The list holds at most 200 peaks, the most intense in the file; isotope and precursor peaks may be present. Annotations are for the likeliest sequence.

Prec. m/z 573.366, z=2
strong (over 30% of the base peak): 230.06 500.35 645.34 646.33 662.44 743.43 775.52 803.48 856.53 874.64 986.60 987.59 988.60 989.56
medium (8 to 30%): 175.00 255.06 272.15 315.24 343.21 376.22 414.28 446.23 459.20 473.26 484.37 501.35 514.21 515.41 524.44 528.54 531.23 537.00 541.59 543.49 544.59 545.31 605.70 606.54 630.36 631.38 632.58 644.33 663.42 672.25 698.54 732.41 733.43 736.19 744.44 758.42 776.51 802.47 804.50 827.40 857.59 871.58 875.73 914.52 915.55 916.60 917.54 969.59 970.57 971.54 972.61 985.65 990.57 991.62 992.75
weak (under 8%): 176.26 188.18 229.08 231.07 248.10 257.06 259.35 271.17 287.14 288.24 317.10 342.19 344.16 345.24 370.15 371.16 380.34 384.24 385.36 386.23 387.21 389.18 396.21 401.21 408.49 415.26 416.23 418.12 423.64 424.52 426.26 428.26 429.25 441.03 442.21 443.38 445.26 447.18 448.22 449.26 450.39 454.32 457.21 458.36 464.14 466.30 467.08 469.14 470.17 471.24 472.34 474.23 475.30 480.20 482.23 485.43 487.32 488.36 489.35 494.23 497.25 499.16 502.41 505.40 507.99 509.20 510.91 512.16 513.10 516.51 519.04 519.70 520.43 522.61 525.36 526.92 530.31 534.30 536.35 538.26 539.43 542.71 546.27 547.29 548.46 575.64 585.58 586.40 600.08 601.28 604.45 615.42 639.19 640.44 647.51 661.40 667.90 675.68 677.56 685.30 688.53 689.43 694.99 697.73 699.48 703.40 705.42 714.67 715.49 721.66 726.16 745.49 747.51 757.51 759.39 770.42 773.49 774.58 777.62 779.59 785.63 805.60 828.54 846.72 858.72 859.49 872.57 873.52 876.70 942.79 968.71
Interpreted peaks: 175.00 y1+, 272.15 y2+, 315.24 a1+, 343.21 b1+, 414.28 b2+, 415.26 b2+ iso1, 484.37 y4+, 487.32 a3+, 515.41 b3+, 516.51 b3+ iso1, 631.38 y5+, 644.33 b4-H2O+, 662.44 b4+, 663.42 b4+ iso1, 732.41 y6+, 733.43 y6+ iso1, 757.51 b5-H2O+, 775.52 b5+, 776.51 b5+ iso1, 803.48 y7+, 804.50 y7+ iso1, 856.53 b6-H2O+, 857.59 b6-H2O+ iso1, 874.64 b6+, 875.73 b6+ iso1
Candidates: {"(tmt)-LATFIVPR": 0.99}
Formula: C52[13C]4H93N12[15N]O12
Calculated monoisotopic mass: 1144.7171 Da
Bonds covered: 7 of 7
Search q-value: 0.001
Measured neutral mass: 1144.717 Da
Order taken from the database: none

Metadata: The sample derives from Pelagomonas calceolata. Sample conditions: strain: CCMP1756; material: cells; medium: Aquil synthetic seawater; mixed conditions: iron replete, deplete and resupply at high and low light, day and night, plus pooled reference; fraction: 4. Protease used: trypsin. Fragmentation by CID; spectra measured on LTQ Orbitrap Velos. MS2 resolution: low (0.5 m/z tolerance).